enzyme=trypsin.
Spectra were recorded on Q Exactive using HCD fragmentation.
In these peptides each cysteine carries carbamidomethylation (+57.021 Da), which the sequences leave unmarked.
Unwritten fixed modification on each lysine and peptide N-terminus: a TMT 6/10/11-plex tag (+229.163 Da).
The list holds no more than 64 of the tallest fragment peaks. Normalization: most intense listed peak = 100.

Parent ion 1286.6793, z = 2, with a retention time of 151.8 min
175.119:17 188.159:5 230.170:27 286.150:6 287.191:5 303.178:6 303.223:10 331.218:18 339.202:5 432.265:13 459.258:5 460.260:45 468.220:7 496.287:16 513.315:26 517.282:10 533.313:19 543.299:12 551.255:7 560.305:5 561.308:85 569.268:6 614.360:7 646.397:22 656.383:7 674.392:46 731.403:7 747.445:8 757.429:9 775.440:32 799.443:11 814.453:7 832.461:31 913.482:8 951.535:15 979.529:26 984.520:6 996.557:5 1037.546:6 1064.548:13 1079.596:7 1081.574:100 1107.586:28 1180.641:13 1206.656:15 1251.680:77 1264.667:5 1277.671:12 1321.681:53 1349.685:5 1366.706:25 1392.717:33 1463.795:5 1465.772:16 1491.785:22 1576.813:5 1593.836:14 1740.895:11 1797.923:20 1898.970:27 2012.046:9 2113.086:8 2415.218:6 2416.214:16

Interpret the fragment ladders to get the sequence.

Precursor record: m/z 1286.6793 | charge 2+ | neutral mass 2571.344 Da.

Series: y; read from: C-terminus; start: water plus a proton (19.018):
y1 175.119: +156.101 = R
y2 303.178: +128.059 = Q
y4 513.315: +210.137 = a mass that would fit L/I + P
y5 614.360: +101.045 = T
y7 799.443: +185.083 = a mass that would fit A + N, or G + Q
y8 913.482: +114.039 = N
y9 984.520: +71.038 = A
y10 1081.574: +97.054 = P
y11 1180.641: +99.067 = V
y12 1251.680: +71.039 = A
y13 1366.706: +115.026 = D
y14 1465.772: +99.066 = V
y15 1593.836: +128.064 = Q
y16 1740.895: +147.059 = F
y17 1797.923: +57.028 = G
y18 1898.970: +101.047 = T
y19 2012.046: +113.076 = L/I
y20 2113.086: +101.040 = T
From the last y ion up to MH+: 459.27 = a mass that would fit E + T, or M + V, after taking off the terminal +229.16

b series, N-terminal residue first, counted from a proton (1.007):
b1 331.218: +330.211 = T with the terminal +229.16
b2 460.260: +129.042 = E
b3 561.308: +101.048 = T
b4 674.392: +113.084 = L/I
b5 775.440: +101.048 = T
b6 832.461: +57.021 = G
b7 979.529: +147.068 = F
b8 1107.586: +128.057 = Q
b9 1206.656: +99.070 = V
b10 1321.681: +115.025 = D
b11 1392.717: +71.036 = A
b12 1491.785: +99.068 = V

Sequence with mass gaps: TETLTGFQVDAVPAN{185.083}T{210.137}QR. Mass does not tell L from I, so L stands for either.

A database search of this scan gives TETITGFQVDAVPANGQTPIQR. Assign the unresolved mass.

The gap of 185.083 is GQ, calculated 185.080.
The gap of 210.137 is PI, calculated 210.137.
Whole peptide: calculated 2571.350 Da, measured 2571.344.

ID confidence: 99%
Ions assigned:
- y1, 175.119
- y2, 303.178
- y4, 513.315
- y5, 614.360
- y7, 799.443
- y8, 913.482
- y9, 984.520
- y10, 1081.574
- y11, 1180.641
- y12, 1251.680
- y13, 1366.706
- y14, 1465.772
- y15, 1593.836
- y16, 1740.895
- y17, 1797.923
- y18, 1898.970
- y19, 2012.046
- y20, 2113.086
- b1, 331.218
- b2, 460.260
- b3, 561.308
- b4, 674.392
- b5, 775.440
- b6, 832.461
- b7, 979.529
- b8, 1107.586
- b9, 1206.656
- b10, 1321.681
- b11, 1392.717
- b12, 1491.785
- y2-NH3, 286.150
- y4-NH3, 496.287
- y10-NH3, 1064.548
- y13-NH3, 1349.685
- y15-NH3, 1576.813
- b3-H2O, 543.299
- b4-H2O, 656.383
- b5-H2O, 757.429
- b6-H2O, 814.453
- a1, 303.223
- a2, 432.265
- a3, 533.313
- a4, 646.397
- a5, 747.445
- a7, 951.535
- a8, 1079.596
- a12, 1463.795
- p-H2O 2+, 1277.671
- int PIQ, 339.202
- int PANGQ, 468.220
- int PANGQT, 569.268
- tag ion, 230.170